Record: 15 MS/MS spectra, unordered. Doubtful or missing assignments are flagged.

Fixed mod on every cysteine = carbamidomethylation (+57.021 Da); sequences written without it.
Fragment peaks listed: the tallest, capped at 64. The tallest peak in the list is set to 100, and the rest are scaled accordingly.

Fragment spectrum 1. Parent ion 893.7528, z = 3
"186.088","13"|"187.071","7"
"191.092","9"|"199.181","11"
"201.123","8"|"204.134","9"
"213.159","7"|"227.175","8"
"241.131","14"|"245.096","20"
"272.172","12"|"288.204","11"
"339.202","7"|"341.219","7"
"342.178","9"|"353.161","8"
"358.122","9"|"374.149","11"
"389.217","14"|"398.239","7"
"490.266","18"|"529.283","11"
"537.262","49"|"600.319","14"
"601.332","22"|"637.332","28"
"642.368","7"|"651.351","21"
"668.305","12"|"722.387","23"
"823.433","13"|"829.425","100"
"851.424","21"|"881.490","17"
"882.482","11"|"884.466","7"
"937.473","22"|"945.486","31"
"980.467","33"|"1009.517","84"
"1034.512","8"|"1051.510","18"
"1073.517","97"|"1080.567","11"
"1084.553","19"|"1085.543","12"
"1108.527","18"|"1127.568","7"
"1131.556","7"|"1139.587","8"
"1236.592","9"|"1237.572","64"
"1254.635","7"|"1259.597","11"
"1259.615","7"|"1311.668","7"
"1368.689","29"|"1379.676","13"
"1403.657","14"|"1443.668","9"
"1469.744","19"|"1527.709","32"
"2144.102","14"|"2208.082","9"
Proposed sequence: [Acetyl]-ADENPPVTPDGVTAEGAAPAIEGVGM[Oxidation]R 0.60 / something unlisted 0.40
Peak identities: 945.486 [y9], 2208.082 [y23], 358.122 [b3], 881.490 [y9-CH4SO], 1127.568 [y12-NH3], 2144.102 [y23-CH4SO]

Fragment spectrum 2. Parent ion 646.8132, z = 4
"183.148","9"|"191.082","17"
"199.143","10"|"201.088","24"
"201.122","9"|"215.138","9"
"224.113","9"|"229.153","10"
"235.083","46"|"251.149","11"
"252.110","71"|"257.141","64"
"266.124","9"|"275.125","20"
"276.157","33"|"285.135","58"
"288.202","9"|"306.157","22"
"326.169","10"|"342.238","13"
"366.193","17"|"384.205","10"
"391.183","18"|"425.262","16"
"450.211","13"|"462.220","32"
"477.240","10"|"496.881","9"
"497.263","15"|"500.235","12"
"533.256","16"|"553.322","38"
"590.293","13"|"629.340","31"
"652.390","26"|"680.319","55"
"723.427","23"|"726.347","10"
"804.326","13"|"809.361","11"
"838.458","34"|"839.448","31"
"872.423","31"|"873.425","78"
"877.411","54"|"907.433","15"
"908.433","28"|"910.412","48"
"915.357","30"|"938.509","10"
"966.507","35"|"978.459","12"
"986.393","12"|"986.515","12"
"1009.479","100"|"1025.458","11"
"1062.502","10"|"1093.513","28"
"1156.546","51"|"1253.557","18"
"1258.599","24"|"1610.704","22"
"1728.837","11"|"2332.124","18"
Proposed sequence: NHPLDAAHHHCQSLQDAVQHLR 0.90
From protein: Phosphoheptose isomerase 1 (gmhA1, A0ABY3YVY1) | Position in protein: 2-23
Peak identities: 288.202 [y2], 425.262 [y3], 553.322 [y4], 652.390 [y5], 723.427 [y6], 838.458 [y7], 966.507 [y8], 1728.837 [y14], 252.110 [b2], 235.083 [b2-NH3], 224.113 [a2], 326.169 [internal-PLD]

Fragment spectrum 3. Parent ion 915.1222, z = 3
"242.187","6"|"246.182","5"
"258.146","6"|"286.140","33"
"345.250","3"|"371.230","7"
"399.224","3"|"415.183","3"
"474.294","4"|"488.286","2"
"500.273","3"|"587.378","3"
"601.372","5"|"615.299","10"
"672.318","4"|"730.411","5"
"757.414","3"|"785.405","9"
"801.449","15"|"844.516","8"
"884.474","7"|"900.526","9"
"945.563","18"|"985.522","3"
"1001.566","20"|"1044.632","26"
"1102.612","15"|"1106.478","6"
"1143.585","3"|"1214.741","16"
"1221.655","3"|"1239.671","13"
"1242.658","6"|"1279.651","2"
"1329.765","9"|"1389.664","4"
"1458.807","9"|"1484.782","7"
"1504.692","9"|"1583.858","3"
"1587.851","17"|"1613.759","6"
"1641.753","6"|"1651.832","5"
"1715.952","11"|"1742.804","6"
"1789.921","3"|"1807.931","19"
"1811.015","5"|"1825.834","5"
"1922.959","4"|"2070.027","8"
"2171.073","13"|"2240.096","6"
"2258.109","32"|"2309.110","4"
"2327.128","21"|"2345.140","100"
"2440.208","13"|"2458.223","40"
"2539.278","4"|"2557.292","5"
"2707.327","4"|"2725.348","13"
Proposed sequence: GEVISSTFDRPAEDHTTVAELAIER 0.99
From protein: Transcription termination factor Rho (rho, A0ABY3YY75) | Position in protein: 477-501
Peak identities: 488.286 [y4], 601.372 [y5], 730.411 [y6], 801.449 [y7], 1001.566 [y9], 1102.612 [y10], 1239.671 [y11], 1651.832 [y15], 1807.931 [y16], 1922.959 [y17], 2070.027 [y18], 2171.073 [y19], 2258.109 [y20], 2345.140 [y21], 2458.223 [y22], 2557.292 [y23], 286.140 [b3], 399.224 [b4], 1389.664 [b13], 1504.692 [b14], 1641.753 [b15], 1742.804 [b16], 2327.128 [b22], 2440.208 [b23], 1221.655 [y11-H2O], 1789.921 [y16-H2O], 2240.096 [y20-H2O], 2539.278 [y23-H2O], 1825.834 [b17-H2O], 2309.110 [b22-H2O], 258.146 [a3], 371.230 [a4], 1613.759 [a15]

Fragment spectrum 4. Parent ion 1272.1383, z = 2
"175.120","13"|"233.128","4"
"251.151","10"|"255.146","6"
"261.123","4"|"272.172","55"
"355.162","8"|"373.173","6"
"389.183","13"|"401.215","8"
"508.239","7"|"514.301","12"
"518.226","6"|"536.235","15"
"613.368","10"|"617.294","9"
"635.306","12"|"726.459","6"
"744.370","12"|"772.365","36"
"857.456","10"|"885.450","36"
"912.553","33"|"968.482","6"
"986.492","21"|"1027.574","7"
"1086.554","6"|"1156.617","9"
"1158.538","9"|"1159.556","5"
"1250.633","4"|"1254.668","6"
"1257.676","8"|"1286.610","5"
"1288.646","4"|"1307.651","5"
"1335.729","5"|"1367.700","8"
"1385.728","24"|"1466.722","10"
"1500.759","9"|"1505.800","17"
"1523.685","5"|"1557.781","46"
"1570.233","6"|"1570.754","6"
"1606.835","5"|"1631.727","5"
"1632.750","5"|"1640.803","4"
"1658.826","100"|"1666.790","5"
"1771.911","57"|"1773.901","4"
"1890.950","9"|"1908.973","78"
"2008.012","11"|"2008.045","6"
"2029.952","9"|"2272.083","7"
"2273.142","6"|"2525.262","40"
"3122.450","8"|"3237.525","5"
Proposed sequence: AATEYVHLTGDQTEDSVLVLEPR 0.99
From protein: Xaa-Pro aminopeptidase (pepPI, A0ABY3Z1R9) | Position in protein: 93-115
Peak identities: 175.120 [y1], 272.172 [y2], 401.215 [y3], 514.301 [y4], 613.368 [y5], 726.459 [y6], 912.553 [y8], 1027.574 [y9], 1156.617 [y10], 1257.676 [y11], 1385.728 [y12], 1500.759 [y13], 1557.781 [y14], 1658.826 [y15], 1771.911 [y16], 1908.973 [y17], 2008.045 [y18], 373.173 [b4], 536.235 [b5], 635.306 [b6], 772.365 [b7], 885.450 [b8], 986.492 [b9], 1158.538 [b11], 1286.610 [b12], 1631.727 [b15], 2029.952 [b19], 2272.083 [b21], 255.146 [y2-NH3], 1640.803 [y15-H2O], 1890.950 [y17-H2O], 355.162 [b4-H2O], 518.226 [b5-H2O], 617.294 [b6-H2O], 968.482 [b9-H2O], 508.239 [a5], 744.370 [a7], 857.456 [a8], 251.151 [internal-HL]

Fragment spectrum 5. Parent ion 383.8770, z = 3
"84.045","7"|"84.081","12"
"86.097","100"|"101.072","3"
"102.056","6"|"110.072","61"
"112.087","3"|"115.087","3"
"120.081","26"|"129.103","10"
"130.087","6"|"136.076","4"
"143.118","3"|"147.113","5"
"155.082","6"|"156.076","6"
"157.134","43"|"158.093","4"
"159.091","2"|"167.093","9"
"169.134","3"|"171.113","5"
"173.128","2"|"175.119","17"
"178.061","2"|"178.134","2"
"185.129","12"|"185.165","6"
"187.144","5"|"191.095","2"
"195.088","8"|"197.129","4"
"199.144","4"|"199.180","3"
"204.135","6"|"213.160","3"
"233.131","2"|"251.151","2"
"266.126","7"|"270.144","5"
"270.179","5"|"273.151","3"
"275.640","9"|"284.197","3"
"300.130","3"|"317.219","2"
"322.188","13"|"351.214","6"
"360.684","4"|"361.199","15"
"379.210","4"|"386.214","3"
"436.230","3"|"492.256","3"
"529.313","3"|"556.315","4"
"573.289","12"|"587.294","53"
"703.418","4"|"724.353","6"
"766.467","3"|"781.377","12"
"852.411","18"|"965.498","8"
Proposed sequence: ALLAGHPEWR 0.99
From protein: Trehalose-phosphate synthase (otsA, A0ABY3Z2D3) | Position in protein: 314-323
Peak identities: 175.119 [y1], 361.199 [y2], 587.294 [y4], 724.353 [y5], 781.377 [y6], 852.411 [y7], 965.498 [y8], 185.129 [b2], 158.093 [y1-NH3], 386.214 [b8-H2O++], 157.134 [a2], 167.093 [internal-GH-CO], 195.088 [internal-GH], 266.126 [internal-AGH], 379.210 [internal-LAGH], 84.045 [immonium E-H2O], 86.097 [immonium L/I], 102.056 [immonium E], 110.072 [immonium H], 112.087 [immonium R-NH3], 159.091 [immonium W]

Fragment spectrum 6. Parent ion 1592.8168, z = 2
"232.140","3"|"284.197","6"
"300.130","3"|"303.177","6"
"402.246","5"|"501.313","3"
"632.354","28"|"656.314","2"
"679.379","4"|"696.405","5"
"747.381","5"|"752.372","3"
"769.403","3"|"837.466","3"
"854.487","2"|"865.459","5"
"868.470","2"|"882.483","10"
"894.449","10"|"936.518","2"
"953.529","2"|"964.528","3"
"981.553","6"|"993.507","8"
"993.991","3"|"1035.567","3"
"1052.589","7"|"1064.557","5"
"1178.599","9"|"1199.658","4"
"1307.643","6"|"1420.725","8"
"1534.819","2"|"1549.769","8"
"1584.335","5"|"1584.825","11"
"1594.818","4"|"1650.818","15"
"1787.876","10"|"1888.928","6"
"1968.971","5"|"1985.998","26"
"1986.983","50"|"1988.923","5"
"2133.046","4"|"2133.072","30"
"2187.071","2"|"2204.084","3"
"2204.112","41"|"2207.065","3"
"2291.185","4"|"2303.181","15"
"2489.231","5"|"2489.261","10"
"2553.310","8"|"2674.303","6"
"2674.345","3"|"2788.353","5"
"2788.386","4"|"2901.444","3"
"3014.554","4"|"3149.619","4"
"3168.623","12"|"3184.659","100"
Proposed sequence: VALINGQWVAFPTHTELENAVFDMVVAGR 0.99
From protein: Polyribonucleotide nucleotidyltransferase (pnp, A0ABY3YWZ8) | Position in protein: 161-189
Peak identities: 232.140 [y2], 303.177 [y3], 402.246 [y4], 501.313 [y5], 632.354 [y6], 747.381 [y7], 894.449 [y8], 1064.557 [y10], 1178.599 [y11], 1307.643 [y12], 1420.725 [y13], 1549.769 [y14], 1650.818 [y15], 1787.876 [y16], 1888.928 [y17], 2133.046 [y19], 2204.084 [y20], 2489.231 [y22], 2674.303 [y24], 2788.353 [y25], 2901.444 [y26], 284.197 [b3], 696.405 [b7], 882.483 [b8], 981.553 [b9], 1052.589 [b10], 1199.658 [b11], 1534.819 [b14], 2291.185 [b21], 2187.071 [y20-NH3], 679.379 [b7-NH3], 865.459 [b8-NH3], 964.528 [b9-NH3], 1035.567 [b10-NH3], 854.487 [a8], 300.130 [internal-NGQ]

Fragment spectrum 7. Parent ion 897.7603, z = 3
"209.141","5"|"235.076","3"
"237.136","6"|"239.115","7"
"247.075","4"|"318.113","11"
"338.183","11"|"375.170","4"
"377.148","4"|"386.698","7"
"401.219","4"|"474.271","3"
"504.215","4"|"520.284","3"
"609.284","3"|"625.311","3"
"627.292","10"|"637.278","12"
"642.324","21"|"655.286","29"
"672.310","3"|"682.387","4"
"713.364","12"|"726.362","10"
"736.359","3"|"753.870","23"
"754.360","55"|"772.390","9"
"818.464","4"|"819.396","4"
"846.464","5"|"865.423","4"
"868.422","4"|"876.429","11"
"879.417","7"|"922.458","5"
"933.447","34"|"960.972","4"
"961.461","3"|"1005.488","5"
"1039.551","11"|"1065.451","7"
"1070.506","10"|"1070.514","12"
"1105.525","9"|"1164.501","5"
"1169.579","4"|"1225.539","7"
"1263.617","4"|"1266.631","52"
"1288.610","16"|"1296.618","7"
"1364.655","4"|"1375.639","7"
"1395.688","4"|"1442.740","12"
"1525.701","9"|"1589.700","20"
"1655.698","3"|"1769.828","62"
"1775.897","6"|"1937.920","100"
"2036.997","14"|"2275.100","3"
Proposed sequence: MDAVTHVPAPYNEPVHGYAPGSPER 0.99
From protein: L-glutamate gamma-semialdehyde dehydrogenase (rocA1, A0ABY3YXV7) | Position in protein: 1-25
Peak identities: 401.219 [y3], 642.324 [y6], 713.364 [y7], 876.429 [y8], 933.447 [y9], 1070.506 [y10], 1169.579 [y11], 1266.631 [y12], 1395.688 [y13], 1769.828 [y16], 1937.920 [y18], 2036.997 [y19], 2275.100 [y21], 247.075 [b2], 318.113 [b3], 655.286 [b6], 754.360 [b7], 922.458 [b9], 1296.618 [b12], 625.311 [y12-NH3++], 960.972 [y18-NH3++], 637.278 [b6-H2O], 736.359 [b7-H2O], 627.292 [a6], 726.362 [a7], 209.141 [internal-HV-CO], 237.136 [internal-HV], 239.115 [internal-TH], 338.183 [internal-VTH], 375.170 [internal-PYN], 504.215 [internal-PYNE]

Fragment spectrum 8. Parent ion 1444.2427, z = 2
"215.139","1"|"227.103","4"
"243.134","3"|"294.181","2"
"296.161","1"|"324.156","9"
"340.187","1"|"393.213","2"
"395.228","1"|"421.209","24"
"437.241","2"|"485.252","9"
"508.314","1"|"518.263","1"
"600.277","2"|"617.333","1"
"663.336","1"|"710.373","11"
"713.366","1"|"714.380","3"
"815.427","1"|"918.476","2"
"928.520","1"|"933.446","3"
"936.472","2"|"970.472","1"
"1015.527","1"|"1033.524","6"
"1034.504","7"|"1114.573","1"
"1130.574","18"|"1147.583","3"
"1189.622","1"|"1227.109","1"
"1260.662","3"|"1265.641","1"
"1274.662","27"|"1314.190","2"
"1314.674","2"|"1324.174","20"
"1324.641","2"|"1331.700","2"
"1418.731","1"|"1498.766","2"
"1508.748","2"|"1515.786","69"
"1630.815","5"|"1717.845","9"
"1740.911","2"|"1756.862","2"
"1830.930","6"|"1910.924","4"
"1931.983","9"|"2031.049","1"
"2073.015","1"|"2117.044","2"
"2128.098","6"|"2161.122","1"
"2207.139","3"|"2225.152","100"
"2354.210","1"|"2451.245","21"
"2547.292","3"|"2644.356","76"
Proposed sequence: IEPPPEPPVTLSDPSALLTGYLDFYR 0.99
From protein: DinB superfamily protein (SRIMR7_37165, A0ABY3ZDD3) | Position in protein: 5-30
Peak identities: 485.252 [y3], 600.277 [y4], 713.366 [y5], 933.446 [y7], 1034.504 [y8], 1147.583 [y9], 1260.662 [y10], 1331.700 [y11], 1418.731 [y12], 1515.786 [y13], 1630.815 [y14], 1717.845 [y15], 1830.930 [y16], 1931.983 [y17], 2031.049 [y18], 2128.098 [y19], 2225.152 [y20], 2354.210 [y21], 2451.245 [y22], 1274.662 [y23++], 243.134 [b2], 340.187 [b3], 437.241 [b4], 663.336 [b6], 1740.911 [b17], 1314.674 [y11-NH3], 1498.766 [y13-NH3], 2207.139 [y20-H2O], 1265.641 [y23-H2O++], 215.139 [a2], 227.103 [internal-EP], 294.181 [internal-PPV], 324.156 [internal-EPP], 395.228 [internal-PPVT], 421.209 [internal-EPPP], 508.314 [internal-PPVTL], 518.263 [internal-PPPEP], 617.333 [internal-PPEPPV]

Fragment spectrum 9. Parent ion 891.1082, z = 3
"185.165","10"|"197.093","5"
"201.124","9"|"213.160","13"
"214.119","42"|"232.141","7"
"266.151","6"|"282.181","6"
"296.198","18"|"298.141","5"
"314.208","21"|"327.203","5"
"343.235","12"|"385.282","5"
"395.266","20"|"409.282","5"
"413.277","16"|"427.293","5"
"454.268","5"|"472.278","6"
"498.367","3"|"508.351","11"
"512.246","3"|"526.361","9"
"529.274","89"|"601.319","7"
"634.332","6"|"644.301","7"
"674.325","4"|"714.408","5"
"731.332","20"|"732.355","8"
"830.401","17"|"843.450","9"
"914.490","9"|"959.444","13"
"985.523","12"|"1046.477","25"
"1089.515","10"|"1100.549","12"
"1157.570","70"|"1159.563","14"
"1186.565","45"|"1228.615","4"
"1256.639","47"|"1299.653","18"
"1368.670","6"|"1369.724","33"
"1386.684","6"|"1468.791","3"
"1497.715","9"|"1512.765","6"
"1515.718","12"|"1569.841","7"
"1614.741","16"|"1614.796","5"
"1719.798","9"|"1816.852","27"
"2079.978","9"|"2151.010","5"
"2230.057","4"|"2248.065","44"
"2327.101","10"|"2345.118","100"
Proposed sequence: VNLPPAPRPDGPWDLSEVSDPAEGR 0.99
From protein: DUF3710 domain-containing protein (SRIMR7_09885, A0ABY3YWY0) | Position in protein: 41-65
Peak identities: 232.141 [y2], 529.274 [y5], 644.301 [y6], 731.332 [y7], 830.401 [y8], 959.444 [y9], 1046.477 [y10], 1159.563 [y11], 1614.741 [y15], 2079.978 [y19], 2151.010 [y20], 2248.065 [y21], 2345.118 [y22], 214.119 [b2], 327.203 [b3], 1512.765 [b14], 512.246 [y5-NH3], 2230.057 [y21-H2O], 2327.101 [y22-H2O], 197.093 [b2-NH3], 201.124 [internal-LS], 266.151 [internal-PPA], 298.141 [internal-PAE], 634.332 [internal-PAPRPD]

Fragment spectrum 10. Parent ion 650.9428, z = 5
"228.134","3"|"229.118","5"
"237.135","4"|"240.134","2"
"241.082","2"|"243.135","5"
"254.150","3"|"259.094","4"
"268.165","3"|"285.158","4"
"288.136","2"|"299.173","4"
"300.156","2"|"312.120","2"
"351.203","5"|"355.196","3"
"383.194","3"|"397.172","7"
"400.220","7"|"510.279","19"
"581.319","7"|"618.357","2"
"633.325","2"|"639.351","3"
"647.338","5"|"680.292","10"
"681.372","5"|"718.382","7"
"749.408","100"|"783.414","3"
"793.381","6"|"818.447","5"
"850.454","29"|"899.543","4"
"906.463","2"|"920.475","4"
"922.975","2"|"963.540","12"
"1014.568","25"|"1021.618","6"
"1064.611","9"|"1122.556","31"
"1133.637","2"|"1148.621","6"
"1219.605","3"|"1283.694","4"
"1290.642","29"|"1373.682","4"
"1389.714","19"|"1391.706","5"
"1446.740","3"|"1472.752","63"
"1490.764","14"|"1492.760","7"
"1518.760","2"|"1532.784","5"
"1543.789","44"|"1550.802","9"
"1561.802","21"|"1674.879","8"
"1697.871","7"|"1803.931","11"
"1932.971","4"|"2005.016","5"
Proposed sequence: VAGAFHTVHMAPAVTALEEAVGQLTPAAPHTR 0.99
From protein: [acyl-carrier-protein] S-malonyltransferase (fabD, A0ABY3Z7P4) | Position in protein: 191-222
Peak identities: 510.279 [y4], 581.319 [y5], 749.408 [y7], 850.454 [y8], 963.540 [y9], 1148.621 [y11], 228.134 [b3], 299.173 [b4], 783.414 [b8], 920.475 [b9], 1122.556 [b11], 1219.605 [b12], 1290.642 [b13], 1389.714 [b14], 1490.764 [b15], 1561.802 [b16], 1674.879 [b17], 1803.931 [b18], 1932.971 [b19], 922.975 [y18-NH3++], 1472.752 [b15-H2O], 1543.789 [b16-H2O], 647.338 [prec-H2O^5], 237.135 [internal-VH], 240.134 [internal-APA], 241.082 [internal-EE-H2O], 243.135 [internal-LE], 259.094 [internal-EE], 268.165 [internal-PAV], 285.158 [internal-VGQ], 300.156 [internal-EAV], 400.220 [internal-GQLT]

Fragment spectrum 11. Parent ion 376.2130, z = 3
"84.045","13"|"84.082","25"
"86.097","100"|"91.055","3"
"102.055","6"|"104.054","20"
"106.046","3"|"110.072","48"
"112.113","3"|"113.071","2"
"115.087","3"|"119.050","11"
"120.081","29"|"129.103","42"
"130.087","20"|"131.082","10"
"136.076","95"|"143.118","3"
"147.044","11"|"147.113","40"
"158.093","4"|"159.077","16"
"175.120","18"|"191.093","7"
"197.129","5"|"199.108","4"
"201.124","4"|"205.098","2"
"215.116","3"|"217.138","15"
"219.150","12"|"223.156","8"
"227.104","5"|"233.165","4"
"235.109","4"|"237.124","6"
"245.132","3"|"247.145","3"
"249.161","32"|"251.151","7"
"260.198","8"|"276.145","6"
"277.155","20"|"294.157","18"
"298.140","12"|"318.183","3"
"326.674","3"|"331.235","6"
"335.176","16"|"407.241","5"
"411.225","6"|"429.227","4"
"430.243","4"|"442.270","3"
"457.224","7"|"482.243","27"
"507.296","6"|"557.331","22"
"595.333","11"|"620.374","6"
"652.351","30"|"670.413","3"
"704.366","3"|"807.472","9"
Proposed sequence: YGVHLPEALK 0.99
From protein: Aminodeoxyfutalosine deaminase (SRIMR7_22205, A0ABY3Z525) | Position in protein: 35-44
Peak identities: 147.113 [y1], 260.198 [y2], 331.235 [y3], 557.331 [y5], 670.413 [y6], 807.472 [y7], 457.224 [b4], 129.103 [y1-H2O], 130.087 [y1-NH3], 442.270 [y4-H2O], 429.227 [a4], 199.108 [internal-PE-CO], 223.156 [internal-HL-CO], 227.104 [internal-PE], 251.151 [internal-HL], 294.157 [internal-GVH], 298.140 [internal-PEA], 407.241 [internal-GVHL], 411.225 [internal-LPEA], 84.045 [immonium E-H2O], 84.082 [immonium K-NH3], 86.097 [immonium L/I], 102.055 [immonium E], 110.072 [immonium H], 136.076 [immonium Y]

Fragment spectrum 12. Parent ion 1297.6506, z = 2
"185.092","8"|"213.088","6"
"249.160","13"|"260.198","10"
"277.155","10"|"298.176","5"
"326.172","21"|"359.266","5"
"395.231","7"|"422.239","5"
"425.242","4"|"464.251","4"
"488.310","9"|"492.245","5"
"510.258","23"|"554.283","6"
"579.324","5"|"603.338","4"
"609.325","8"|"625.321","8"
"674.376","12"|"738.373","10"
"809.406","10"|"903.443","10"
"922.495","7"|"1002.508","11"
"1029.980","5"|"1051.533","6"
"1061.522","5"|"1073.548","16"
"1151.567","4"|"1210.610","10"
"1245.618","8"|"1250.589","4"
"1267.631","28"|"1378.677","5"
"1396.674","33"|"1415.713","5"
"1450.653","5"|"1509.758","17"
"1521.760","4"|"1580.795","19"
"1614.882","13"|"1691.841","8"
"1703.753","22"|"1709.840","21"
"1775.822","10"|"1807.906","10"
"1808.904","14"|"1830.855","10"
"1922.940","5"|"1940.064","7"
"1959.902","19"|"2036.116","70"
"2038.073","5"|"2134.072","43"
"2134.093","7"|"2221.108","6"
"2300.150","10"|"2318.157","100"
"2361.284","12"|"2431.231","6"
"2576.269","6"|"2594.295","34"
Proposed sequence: YLPSPLDVEAIEGHAVNDADEVIK 0.99
From protein: Elongation factor G (fusA1, A0ABY3Z3I9) | Position in protein: 290-313
Peak identities: 260.198 [y2], 359.266 [y3], 488.310 [y4], 603.338 [y5], 674.376 [y6], 903.443 [y8], 1002.508 [y9], 1073.548 [y10], 1210.610 [y11], 1267.631 [y12], 1396.674 [y13], 1509.758 [y14], 1580.795 [y15], 1709.840 [y16], 1808.904 [y17], 2134.072 [y20], 2221.108 [y21], 2318.157 [y22], 2431.231 [y23], 277.155 [b2], 1521.760 [b14], 2300.150 [y22-H2O], 249.160 [a2], 2594.295 [prec], 185.092 [internal-PS], 298.176 [internal-LPS], 326.172 [internal-PLD], 395.231 [internal-LPSP], 425.242 [internal-PLDV], 510.258 [internal-PSPLD], 554.283 [internal-PLDVE], 609.325 [internal-PSPLDV], 625.321 [internal-PLDVEA]

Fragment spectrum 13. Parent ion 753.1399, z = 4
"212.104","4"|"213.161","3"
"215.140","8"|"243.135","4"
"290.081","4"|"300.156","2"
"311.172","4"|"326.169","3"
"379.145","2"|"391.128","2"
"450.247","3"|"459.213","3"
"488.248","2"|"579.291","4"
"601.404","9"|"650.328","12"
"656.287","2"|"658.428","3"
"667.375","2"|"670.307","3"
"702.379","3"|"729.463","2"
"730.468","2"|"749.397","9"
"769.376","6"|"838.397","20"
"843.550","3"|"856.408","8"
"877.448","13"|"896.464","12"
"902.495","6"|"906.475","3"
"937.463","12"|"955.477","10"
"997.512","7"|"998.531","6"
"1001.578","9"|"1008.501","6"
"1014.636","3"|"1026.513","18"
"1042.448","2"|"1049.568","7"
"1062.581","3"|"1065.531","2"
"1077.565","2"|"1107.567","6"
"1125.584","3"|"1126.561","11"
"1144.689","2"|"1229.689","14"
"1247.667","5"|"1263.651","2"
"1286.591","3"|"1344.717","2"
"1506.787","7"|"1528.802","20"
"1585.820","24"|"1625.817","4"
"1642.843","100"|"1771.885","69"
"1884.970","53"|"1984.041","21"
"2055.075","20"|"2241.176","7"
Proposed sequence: LTEDPNVSVAVIEGGPSDIDREDVLTLR 0.99
From protein: Choline oxidase (codA, A0ABY3YZV9) | Position in protein: 22-49
Peak identities: 601.404 [y5], 1001.578 [y8], 1229.689 [y10], 1344.717 [y11], 1528.802 [y13], 1585.820 [y14], 1642.843 [y15], 1771.885 [y16], 1884.970 [y17], 1984.041 [y18], 2055.075 [y19], 2241.176 [y21], 215.140 [b2], 459.213 [b4], 670.307 [b6], 769.376 [b7], 856.408 [b8], 955.477 [b9], 1026.513 [b10], 1125.584 [b11], 1625.817 [y15-NH3], 877.448 [y16-H2O++], 326.169 [b3-H2O], 838.397 [b8-H2O], 937.463 [b9-H2O], 1008.501 [b10-H2O], 1107.567 [b11-H2O], 212.104 [internal-PN], 213.161 [internal-VI], 243.135 [internal-IE], 300.156 [internal-IEG], 311.172 [internal-PNV]

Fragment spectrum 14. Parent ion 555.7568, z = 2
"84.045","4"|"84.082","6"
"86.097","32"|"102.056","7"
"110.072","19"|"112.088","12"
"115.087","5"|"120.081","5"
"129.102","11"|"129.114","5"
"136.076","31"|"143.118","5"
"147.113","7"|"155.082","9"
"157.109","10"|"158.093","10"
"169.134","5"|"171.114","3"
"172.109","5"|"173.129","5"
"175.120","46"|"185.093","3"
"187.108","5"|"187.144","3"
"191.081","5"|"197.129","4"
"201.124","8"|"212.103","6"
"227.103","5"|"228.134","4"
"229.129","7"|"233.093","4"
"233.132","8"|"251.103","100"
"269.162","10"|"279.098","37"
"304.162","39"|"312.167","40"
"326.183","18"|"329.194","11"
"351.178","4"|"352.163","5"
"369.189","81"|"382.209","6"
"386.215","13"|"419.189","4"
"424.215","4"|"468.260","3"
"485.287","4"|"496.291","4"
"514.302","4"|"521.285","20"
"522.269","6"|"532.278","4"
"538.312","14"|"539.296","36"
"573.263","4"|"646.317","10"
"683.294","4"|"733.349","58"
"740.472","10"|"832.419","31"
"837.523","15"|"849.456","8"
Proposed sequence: DYVSNLDER 0.99
From protein: OtcR (otcR, A0A0C5CMX1) | Position in protein: 153-161
Peak identities: 175.120 [y1], 304.162 [y2], 419.189 [y3], 532.278 [y4], 646.317 [y5], 733.349 [y6], 832.419 [y7], 279.098 [b2], 157.109 [y1-H2O], 158.093 [y1-NH3], 251.103 [a2], 187.108 [internal-VS], 228.134 [internal-NL], 84.045 [immonium E-H2O], 86.097 [immonium L/I], 102.056 [immonium E], 112.088 [immonium R-NH3], 129.114 [immonium R], 136.076 [immonium Y]

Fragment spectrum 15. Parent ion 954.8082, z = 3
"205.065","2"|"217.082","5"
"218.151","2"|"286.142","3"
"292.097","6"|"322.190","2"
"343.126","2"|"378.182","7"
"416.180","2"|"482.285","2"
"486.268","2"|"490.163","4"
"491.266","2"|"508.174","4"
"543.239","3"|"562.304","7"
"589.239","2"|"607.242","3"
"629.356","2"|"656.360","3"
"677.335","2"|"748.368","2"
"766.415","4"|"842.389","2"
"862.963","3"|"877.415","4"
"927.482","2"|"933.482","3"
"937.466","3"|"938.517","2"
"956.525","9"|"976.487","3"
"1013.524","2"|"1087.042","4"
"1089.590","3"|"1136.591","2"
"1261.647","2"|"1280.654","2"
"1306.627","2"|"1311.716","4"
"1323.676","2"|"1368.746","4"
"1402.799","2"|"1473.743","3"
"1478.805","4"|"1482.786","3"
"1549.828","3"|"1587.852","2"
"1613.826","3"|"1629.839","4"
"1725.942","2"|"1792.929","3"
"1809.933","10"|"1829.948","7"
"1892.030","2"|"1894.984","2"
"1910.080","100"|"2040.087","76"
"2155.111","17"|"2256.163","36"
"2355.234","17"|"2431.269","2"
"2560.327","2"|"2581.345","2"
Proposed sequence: VGEFSAVFDTPVMNGPPTHLHFHVAR 0.90
From protein: DNA-binding protein (SRIMR7_01325, A0ABY3YS66) | Position in protein: 58-83
Peak identities: 482.285 [y4], 629.356 [y5], 766.415 [y6], 1311.716 [y11], 656.360 [y11++], 1368.746 [y12], 1482.786 [y13], 1613.826 [y14], 1809.933 [y16], 1013.524 [y18++], 1087.042 [y19++], 1136.591 [y20++], 286.142 [b3], 1792.929 [y16-NH3], 2155.111 [y19-H2O], 1280.654 [y23-NH3++]
Probably co-isolated: SESGM[Oxidation]VTDPITVRPDATLVEADALCAK (3+, m/z 954.80): 217.082 [b2], 218.151 [y2], 378.182 [y3], 491.266 [y4], 508.174 [b5], 562.304 [y5], 607.242 [b6], 677.335 [y6], 748.368 [y7], 877.415 [y8], 976.487 [y9], 1261.647 [y12], 1473.743 [y14], 1629.839 [y15], 1829.948 [y17], 2040.087 [y19], 2256.163 [y21], 2355.234 [y22]

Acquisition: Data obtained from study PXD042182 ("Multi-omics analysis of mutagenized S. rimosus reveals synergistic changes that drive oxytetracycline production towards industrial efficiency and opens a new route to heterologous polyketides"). Source species: Streptomyces rimosus subsp. rimosus. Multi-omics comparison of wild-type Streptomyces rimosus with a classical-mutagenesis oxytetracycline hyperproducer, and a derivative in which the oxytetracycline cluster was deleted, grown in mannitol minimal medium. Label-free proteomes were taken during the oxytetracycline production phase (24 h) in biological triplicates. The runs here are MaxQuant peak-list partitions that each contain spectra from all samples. Digested with trypsin. Recorded on Q Exactive HF. Where isotope peaks gave a fragment's charge, it was converted to its singly charged m/z.